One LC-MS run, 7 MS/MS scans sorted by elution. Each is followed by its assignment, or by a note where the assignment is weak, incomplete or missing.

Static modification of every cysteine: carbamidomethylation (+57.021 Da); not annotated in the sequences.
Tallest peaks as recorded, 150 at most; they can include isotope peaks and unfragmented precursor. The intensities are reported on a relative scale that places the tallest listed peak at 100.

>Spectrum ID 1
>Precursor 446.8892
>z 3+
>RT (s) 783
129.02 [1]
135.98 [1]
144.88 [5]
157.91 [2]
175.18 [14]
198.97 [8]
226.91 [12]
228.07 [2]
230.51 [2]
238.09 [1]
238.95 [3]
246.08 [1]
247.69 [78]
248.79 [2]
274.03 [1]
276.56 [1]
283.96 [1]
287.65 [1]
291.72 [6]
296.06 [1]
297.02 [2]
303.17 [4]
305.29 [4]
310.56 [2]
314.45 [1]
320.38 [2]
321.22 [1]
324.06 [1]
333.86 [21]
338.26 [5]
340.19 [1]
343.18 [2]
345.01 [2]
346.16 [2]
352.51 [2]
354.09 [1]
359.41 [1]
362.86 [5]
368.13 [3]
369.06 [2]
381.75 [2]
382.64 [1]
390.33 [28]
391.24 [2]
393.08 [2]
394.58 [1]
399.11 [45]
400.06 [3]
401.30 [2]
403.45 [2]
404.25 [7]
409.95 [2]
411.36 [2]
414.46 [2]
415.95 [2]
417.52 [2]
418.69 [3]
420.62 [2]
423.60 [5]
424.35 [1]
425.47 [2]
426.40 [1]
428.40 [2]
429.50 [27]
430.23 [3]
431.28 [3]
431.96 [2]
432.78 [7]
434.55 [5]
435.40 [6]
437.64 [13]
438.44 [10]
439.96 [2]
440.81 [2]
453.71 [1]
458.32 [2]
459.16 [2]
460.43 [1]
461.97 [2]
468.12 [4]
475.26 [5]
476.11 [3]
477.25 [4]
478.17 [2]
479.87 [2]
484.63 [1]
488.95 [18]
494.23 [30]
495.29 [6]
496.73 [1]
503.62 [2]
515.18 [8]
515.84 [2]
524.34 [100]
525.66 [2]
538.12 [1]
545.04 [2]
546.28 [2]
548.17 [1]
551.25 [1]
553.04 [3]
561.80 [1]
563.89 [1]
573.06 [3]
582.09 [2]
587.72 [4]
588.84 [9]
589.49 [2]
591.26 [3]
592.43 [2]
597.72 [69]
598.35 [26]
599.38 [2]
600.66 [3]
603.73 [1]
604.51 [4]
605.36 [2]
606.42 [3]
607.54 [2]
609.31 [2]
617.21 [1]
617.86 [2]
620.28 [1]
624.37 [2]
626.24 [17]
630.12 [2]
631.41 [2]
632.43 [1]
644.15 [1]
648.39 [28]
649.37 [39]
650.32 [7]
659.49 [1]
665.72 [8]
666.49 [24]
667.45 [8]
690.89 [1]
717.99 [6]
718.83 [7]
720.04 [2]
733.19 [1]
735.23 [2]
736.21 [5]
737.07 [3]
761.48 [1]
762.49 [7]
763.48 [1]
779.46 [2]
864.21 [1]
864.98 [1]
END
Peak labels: 399.11 -> y11 3+ | 404.25 -> y4 | 475.26 -> y5 | 488.95 -> y9 2+ | 524.34 -> y10 2+ | 597.72 -> y11 2+ | 606.42 -> b6 | 626.24 -> y12 2+
Ranking: {"SGFADKEEAGTVK": "very strong"}
Modifications: none; Formula: C57H91N15O22; Share of listed intensity explained: 28%; Precursor neutral mass: 1337.646 Da

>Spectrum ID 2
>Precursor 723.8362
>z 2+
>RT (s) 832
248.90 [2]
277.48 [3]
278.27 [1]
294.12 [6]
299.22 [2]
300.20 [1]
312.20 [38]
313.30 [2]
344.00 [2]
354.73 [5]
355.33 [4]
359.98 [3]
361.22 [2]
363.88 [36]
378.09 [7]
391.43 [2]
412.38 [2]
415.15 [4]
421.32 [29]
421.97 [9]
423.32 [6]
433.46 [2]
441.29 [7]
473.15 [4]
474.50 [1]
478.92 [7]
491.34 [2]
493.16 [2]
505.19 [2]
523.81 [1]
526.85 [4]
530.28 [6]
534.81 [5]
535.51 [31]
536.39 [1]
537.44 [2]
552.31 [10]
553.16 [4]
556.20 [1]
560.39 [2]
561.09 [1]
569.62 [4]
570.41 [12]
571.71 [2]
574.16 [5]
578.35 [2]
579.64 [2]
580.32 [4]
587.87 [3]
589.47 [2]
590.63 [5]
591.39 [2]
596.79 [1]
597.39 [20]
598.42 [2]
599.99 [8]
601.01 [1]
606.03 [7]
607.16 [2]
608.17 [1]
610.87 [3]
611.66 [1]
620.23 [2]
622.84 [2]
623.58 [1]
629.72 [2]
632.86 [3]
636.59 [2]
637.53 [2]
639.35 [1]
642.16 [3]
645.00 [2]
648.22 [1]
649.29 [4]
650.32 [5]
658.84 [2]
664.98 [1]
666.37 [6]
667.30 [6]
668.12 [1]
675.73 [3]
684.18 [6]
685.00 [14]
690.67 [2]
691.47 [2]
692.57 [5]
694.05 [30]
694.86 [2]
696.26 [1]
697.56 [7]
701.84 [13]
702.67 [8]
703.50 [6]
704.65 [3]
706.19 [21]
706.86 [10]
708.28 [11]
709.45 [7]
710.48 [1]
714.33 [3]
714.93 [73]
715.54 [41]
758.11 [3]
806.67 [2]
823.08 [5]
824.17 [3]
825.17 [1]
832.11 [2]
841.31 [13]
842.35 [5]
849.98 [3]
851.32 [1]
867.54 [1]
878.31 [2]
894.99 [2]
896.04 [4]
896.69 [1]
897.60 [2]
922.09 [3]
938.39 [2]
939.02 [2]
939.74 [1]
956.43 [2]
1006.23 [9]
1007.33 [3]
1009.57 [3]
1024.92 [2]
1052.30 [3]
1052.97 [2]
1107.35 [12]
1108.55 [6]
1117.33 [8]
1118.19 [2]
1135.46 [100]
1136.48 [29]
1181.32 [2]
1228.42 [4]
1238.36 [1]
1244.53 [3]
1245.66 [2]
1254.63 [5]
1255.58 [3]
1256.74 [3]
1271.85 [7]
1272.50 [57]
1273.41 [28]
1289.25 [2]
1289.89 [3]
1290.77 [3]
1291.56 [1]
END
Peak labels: 294.12 -> y2-H2O | 312.20 -> y2 | 363.88 -> y5 2+ | 378.09 -> b3 | 421.32 -> y6 2+ | 441.29 -> y3 | 473.15 -> b4-H2O | 491.34 -> b4 | 535.51 -> y8 2+ | 597.39 -> y4 | 598.42 -> y4 M+1 | 708.28 -> y5-H2O | 714.93 -> parent-H2O 2+ | 841.31 -> y6 | 842.35 -> y6 M+1 | 938.39 -> y7-H2O | 956.43 -> y7 | 1006.23 -> b8 | 1007.33 -> b8 M+1 | 1135.46 -> b9 | 1136.48 -> b9 M+1 | 1272.50 -> b10 | 1273.41 -> b10 M+1
Ranking: {"FTELDDEREHR": "very strong"}
Modifications: none; Formula: C60H91N19O23; Share of listed intensity explained: 50%; Precursor neutral mass: 1445.658 Da

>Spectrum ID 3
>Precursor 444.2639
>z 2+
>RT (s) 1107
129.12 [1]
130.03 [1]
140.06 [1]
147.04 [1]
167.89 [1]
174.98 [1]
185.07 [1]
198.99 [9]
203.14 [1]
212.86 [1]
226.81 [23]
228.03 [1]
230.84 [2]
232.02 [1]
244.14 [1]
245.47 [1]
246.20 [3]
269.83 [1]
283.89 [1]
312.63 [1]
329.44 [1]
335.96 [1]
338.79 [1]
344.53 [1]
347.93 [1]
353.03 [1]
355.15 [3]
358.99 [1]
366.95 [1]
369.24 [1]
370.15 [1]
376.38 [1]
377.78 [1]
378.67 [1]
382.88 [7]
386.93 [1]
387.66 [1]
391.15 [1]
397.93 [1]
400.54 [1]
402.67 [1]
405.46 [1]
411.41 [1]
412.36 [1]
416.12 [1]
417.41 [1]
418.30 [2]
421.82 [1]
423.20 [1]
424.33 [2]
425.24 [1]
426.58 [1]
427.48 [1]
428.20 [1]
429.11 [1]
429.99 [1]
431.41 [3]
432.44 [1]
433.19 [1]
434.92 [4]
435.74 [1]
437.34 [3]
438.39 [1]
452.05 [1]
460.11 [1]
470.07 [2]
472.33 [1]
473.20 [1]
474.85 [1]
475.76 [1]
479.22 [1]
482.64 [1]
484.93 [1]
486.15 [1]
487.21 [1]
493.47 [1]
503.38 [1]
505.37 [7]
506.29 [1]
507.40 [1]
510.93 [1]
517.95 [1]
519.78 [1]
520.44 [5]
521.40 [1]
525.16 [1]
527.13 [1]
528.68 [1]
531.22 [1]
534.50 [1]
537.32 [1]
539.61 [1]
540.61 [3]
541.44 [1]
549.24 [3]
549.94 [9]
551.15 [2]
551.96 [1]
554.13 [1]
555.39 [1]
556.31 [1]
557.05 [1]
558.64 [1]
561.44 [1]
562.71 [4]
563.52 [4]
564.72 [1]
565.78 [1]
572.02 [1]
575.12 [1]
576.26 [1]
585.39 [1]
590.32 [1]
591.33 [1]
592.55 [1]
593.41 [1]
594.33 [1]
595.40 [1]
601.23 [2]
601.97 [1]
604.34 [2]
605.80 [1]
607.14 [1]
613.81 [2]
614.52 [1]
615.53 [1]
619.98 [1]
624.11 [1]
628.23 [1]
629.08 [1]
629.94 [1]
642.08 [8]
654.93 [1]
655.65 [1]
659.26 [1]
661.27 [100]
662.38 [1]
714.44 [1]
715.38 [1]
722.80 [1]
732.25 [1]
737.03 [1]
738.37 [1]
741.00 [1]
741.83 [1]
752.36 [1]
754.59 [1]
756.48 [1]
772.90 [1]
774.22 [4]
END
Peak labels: 198.99 -> a2 | 226.81 -> b2 | 246.20 -> y2 | 355.15 -> a4 | 604.34 -> y6 | 642.08 -> b7 | 661.27 -> y7 | 662.38 -> y7 M+1 | 774.22 -> y8
Ranking: {"IIGVSGDVK": "moderate", "ILGVSGDVK": "very weak"}
I/L variants: identical fragment masses.
Precursor neutral mass: 886.513 Da

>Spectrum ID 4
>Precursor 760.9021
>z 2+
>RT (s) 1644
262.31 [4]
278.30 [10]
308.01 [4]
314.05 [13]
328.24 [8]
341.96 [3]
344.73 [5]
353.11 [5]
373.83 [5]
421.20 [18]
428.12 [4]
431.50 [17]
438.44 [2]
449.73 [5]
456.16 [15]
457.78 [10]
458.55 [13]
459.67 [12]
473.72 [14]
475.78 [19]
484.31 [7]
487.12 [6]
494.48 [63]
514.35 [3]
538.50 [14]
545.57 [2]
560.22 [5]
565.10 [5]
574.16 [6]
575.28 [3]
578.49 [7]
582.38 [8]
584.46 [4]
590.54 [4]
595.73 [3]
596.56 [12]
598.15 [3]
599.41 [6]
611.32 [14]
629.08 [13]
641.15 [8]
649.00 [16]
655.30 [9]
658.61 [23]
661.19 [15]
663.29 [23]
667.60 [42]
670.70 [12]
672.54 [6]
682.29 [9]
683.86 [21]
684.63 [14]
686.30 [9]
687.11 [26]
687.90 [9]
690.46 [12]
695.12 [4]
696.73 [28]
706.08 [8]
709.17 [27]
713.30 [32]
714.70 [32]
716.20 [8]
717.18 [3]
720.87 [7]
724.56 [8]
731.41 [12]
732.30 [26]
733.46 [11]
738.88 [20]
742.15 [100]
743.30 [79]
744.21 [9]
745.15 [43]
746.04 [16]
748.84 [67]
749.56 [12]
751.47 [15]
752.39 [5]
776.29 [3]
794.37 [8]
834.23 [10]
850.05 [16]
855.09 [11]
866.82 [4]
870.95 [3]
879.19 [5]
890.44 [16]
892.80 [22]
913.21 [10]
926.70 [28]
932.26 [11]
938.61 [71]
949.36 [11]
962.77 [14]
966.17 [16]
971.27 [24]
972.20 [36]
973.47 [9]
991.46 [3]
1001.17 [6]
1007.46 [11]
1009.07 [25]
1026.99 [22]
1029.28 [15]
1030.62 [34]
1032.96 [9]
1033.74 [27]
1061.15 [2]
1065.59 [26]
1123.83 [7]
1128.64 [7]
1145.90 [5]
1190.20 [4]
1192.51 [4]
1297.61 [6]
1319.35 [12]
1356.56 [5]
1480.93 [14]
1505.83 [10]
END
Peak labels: 428.12 -> a5 | 456.16 -> b5 | 494.48 -> y4 | 565.10 -> y5 | 709.17 -> y7 | 713.30 -> b8 | 794.37 -> b9-H2O | 938.61 -> b11-H2O | 1065.59 -> y11 | 1356.56 -> b15-H2O
Ranking: {"VGEGIVSAVGSAPSYK": "strong"}
Modifications: none; Formula: C67H109N17O23; Share of listed intensity explained: 14%; Precursor neutral mass: 1519.790 Da

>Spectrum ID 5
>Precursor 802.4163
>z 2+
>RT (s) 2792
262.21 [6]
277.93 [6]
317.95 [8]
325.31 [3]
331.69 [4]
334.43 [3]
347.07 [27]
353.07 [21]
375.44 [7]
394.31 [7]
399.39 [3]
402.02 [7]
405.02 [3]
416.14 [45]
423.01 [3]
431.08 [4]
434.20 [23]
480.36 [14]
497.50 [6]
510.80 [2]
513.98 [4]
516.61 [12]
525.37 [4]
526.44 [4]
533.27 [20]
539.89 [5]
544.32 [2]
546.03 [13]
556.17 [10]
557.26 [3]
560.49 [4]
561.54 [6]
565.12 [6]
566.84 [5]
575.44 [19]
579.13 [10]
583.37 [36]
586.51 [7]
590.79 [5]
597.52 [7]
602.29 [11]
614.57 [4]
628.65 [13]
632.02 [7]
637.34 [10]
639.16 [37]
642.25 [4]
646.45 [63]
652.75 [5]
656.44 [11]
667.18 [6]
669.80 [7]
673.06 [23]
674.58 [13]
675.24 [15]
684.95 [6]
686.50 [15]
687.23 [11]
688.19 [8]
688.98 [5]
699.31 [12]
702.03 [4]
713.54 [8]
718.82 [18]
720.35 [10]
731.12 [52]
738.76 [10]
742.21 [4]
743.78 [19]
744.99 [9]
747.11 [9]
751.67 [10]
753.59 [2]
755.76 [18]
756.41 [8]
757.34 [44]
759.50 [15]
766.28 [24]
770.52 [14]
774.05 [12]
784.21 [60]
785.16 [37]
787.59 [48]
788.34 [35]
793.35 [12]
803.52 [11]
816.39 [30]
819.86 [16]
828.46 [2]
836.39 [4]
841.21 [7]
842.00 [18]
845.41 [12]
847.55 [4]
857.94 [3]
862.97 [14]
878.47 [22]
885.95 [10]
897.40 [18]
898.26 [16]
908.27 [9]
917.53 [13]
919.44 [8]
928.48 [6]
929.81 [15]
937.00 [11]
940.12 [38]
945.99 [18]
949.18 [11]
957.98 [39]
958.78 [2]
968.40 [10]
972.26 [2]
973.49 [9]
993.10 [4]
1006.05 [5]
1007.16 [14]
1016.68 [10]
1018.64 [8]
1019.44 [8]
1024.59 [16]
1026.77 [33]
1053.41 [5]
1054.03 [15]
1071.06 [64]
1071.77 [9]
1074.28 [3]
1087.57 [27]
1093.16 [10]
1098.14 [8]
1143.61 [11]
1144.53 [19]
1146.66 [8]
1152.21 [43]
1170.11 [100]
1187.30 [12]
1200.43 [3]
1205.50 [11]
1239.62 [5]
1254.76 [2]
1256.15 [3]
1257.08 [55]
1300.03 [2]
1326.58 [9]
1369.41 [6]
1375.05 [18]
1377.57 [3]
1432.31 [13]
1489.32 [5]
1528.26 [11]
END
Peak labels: 347.07 -> y3 | 431.08 -> a4 | 434.20 -> y4 | 533.27 -> y5 | 556.17 -> b5-H2O | 557.26 -> b5-H2O M+1 | 646.45 -> y6 | 675.24 -> b6 | 759.50 -> y7 | 788.34 -> b7 | 793.35 -> parent-H2O 2+ | 816.39 -> y8 | 845.41 -> b8 | 1053.41 -> b10-H2O | 1239.62 -> b12-H2O
Ranking: {"DIETDTLGILVSGDR": "very strong"}
Modifications: none; Formula: C67H114N18O27; Share of listed intensity explained: 13%; Precursor neutral mass: 1602.818 Da

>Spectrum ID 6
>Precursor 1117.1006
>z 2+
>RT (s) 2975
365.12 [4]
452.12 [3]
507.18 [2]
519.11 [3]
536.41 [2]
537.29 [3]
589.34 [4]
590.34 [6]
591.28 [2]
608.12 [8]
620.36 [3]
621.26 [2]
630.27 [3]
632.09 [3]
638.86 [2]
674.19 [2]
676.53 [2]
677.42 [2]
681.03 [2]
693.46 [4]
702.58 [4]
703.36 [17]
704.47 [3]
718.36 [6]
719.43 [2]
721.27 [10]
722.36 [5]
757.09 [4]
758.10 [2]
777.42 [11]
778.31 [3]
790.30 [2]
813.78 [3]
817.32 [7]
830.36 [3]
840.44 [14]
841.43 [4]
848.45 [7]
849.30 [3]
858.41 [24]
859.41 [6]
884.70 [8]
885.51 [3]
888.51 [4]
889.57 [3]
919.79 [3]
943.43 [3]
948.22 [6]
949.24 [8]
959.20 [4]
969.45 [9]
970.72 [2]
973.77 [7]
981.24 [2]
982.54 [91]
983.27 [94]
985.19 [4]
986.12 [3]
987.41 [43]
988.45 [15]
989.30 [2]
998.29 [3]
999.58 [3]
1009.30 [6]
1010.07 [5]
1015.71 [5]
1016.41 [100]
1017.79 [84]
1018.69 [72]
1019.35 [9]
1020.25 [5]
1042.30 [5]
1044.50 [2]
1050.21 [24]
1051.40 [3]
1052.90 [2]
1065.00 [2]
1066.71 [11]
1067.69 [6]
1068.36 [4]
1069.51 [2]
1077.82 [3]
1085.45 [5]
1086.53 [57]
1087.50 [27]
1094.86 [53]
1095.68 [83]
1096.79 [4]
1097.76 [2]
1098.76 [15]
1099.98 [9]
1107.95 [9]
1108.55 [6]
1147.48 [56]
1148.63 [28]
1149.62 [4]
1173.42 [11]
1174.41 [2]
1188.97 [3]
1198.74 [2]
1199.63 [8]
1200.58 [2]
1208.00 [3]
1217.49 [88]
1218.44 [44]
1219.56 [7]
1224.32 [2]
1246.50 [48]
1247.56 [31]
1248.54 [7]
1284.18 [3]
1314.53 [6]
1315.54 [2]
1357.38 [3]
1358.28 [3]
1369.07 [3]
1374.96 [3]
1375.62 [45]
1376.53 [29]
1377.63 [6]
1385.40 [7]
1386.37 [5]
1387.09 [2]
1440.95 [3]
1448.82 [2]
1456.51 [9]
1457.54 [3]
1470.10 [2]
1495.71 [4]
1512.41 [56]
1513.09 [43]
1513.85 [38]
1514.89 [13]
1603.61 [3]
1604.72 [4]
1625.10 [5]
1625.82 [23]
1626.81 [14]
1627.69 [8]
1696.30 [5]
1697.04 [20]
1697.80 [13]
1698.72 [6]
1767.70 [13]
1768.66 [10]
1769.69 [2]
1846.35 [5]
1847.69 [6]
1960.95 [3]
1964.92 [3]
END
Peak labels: 519.11 -> b6-H2O | 537.29 -> b6 | 590.34 -> b7-H2O | 591.28 -> b7-H2O M+1 | 608.12 -> b7 | 630.27 -> y5 | 703.36 -> b8-H2O | 704.47 -> b8-H2O M+1 | 721.27 -> b8 | 722.36 -> b8 M+1 | 777.42 -> y6 | 778.31 -> y6 M+1 | 840.44 -> b9-H2O | 841.43 -> b9-H2O M+1 | 848.45 -> y7 | 849.30 -> y7 M+1 | 858.41 -> b9 | 859.41 -> b9 M+1 | 969.45 -> b10-H2O | 982.54 -> y18 2+ | 987.41 -> b10 | 988.45 -> b10 M+1 | 1016.41 -> y9 | 1017.79 -> y19 2+ | 1066.71 -> y20 2+ | 1086.53 -> b11 | 1087.50 -> b11 M+1 | 1107.95 -> parent-H2O 2+ | 1147.48 -> y10 | 1148.63 -> y10 M+1 | 1199.63 -> b12-H2O | 1200.58 -> b12-H2O M+1 | 1217.49 -> b12 | 1218.44 -> b12 M+1 | 1246.50 -> y11 | 1247.56 -> y11 M+1 | 1314.53 -> b13 | 1315.54 -> b13 M+1 | 1375.62 -> y12 | 1376.53 -> y12 M+1 | 1456.51 -> b15 | 1457.54 -> b15 M+1 | 1495.71 -> y13-NH3 | 1512.41 -> y13 | 1603.61 -> b16 | 1625.82 -> y14 | 1626.81 -> y14 M+1 | 1697.04 -> y15 | 1767.70 -> y16 | 1768.66 -> y16 M+1
Ranking: {"TPAPVAALHEVMPAAFNELVR": "very strong"}
Modifications: none; Formula: C101H161N27O28S; Share of listed intensity explained: 58%; Precursor neutral mass: 2232.187 Da

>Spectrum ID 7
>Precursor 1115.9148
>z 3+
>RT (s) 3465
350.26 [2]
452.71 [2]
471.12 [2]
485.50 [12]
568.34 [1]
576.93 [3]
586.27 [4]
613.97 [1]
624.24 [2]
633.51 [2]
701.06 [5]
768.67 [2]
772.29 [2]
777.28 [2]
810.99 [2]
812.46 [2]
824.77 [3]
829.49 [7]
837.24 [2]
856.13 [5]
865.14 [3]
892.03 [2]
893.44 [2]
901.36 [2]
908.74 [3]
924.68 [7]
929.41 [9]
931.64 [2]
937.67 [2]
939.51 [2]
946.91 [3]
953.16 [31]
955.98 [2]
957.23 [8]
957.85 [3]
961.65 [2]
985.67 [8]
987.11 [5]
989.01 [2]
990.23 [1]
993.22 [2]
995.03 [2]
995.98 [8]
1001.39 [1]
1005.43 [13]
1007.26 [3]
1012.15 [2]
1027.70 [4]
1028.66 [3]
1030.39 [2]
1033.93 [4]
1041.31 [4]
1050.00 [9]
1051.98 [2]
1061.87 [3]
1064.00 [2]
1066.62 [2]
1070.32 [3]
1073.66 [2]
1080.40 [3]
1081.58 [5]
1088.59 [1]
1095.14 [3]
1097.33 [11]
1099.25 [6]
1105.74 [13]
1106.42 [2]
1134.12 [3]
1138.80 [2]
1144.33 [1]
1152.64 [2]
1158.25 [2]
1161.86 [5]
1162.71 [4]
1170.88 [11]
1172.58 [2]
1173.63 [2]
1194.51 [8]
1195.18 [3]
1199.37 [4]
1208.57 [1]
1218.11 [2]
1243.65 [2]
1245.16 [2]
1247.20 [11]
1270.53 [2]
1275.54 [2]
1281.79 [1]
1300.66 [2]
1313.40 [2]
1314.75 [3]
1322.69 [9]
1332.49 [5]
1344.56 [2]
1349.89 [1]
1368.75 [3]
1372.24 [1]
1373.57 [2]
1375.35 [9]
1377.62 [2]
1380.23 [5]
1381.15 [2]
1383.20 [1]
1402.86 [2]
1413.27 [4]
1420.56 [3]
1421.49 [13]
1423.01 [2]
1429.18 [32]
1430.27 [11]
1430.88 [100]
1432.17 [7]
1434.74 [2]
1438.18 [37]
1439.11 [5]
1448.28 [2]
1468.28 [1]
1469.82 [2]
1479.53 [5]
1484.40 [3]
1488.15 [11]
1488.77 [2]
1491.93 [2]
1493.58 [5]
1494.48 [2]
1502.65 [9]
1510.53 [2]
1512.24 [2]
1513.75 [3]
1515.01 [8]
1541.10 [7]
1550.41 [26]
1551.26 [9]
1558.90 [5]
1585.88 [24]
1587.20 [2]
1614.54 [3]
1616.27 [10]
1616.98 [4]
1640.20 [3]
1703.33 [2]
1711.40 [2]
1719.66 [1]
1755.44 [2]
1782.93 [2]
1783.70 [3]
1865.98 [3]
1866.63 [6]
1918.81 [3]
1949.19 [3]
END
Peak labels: 586.27 -> y6 | 701.06 -> y7 | 865.14 -> y15 2+ | 929.41 -> y16 2+ | 957.23 -> y9 | 1005.43 -> b9 | 1050.00 -> y18 2+ | 1070.32 -> y10 | 1097.33 -> y19-H2O 2+ | 1170.88 -> y20 2+ | 1199.37 -> y11-H2O | 1247.20 -> b11 | 1322.69 -> b22 2+ | 1332.49 -> y12 | 1375.35 -> b12 | 1429.18 -> y25-H2O 2+ | 1430.88 -> b24 2+ | 1438.18 -> y25 2+ | 1502.65 -> y26 2+ | 1515.01 -> b26 2+ | 1550.41 -> b27 2+ or y27-H2O 2+ | 1585.88 -> b28 2+ | 1866.63 -> b16
Ranking: {"EVIEPPNLIEIQLQSYFDFLQQDTPAAAR": "strong"}
Modifications: none; Formula: C152H233N37O48; Share of listed intensity explained: 45%; Precursor neutral mass: 3344.723 Da

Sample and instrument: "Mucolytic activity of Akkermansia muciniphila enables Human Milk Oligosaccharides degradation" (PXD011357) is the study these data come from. Origin (species): Akkermansia muciniphila ATCC BAA-835. The study asks whether Akkermansia muciniphila can grow on human milk and degrade human milk oligosaccharides using its mucin-degrading enzymes. Label-free proteomics compared cells grown in basal medium with purified mucin (15 h) against cells grown with 10% human milk (48 h), with 4 biological replicates each and each gel lane cut into three slices. Sample conditions: strain: Muc T (ATCC BAA-835); material: cells; genotype: wild type; medium: basal medium with 0.5% purified mucin; time: 15 h. Cleavage enzyme: trypsin. Instrument used: LTQ Orbitrap. Fragmentation used: CID. Fragments were measured at unit resolution, so match them within 0.5 m/z.